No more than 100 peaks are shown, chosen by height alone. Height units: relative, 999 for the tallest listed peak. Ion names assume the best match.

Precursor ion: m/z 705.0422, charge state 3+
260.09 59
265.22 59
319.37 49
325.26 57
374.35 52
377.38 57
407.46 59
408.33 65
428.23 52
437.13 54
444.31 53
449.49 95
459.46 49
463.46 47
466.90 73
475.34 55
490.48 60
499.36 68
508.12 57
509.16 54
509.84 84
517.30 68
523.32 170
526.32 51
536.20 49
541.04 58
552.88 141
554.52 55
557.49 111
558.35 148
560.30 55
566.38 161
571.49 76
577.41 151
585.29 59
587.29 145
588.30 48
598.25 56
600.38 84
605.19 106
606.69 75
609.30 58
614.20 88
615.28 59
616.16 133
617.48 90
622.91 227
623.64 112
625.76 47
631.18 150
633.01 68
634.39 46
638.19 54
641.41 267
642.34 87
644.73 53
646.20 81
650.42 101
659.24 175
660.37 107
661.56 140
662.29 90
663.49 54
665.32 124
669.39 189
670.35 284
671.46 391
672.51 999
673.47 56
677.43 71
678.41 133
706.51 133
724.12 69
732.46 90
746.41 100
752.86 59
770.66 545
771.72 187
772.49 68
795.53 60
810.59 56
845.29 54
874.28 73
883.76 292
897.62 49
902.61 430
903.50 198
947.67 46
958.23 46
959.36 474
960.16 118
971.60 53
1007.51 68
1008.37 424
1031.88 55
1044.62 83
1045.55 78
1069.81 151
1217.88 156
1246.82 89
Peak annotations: 671.46 = y5, 770.66 = y6 +V, 883.76 = y7 +L, 1069.81 = y8 +W, 902.61 = y14^2+, 959.36 = y15^2+ +I, 897.62 = b8, 449.49 = b8^2+, 1044.62 = b9 +F, 616.16 = b10^2+ +W, 732.46 = b7-H2O, 672.51 = b11^2+ or y16^3+, 771.72 = y6 isotope
Best hit: VPIDTSHFFWLVTYFLK
Confidence: very strong
Modified residues: none; Formula: C107H149N21O24; Precursor error: -1.7 ppm; Intensity explained: 33%; Bonds covered: 7 of 16; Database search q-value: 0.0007; Source protein: Protein timeless (tim, P49021); Observed mass: 2112.105 Da

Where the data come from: The sample originates from Drosophila melanogaster. Sample details: strain: S2; material: cells, immunoprecipitated gel band. The peptides come from proteins digested with trypsin. Fragmentation was carried out by CID, with LTQ Orbitrap Elite as the instrument. Fragment masses are of low resolution, good to about 0.5 m/z.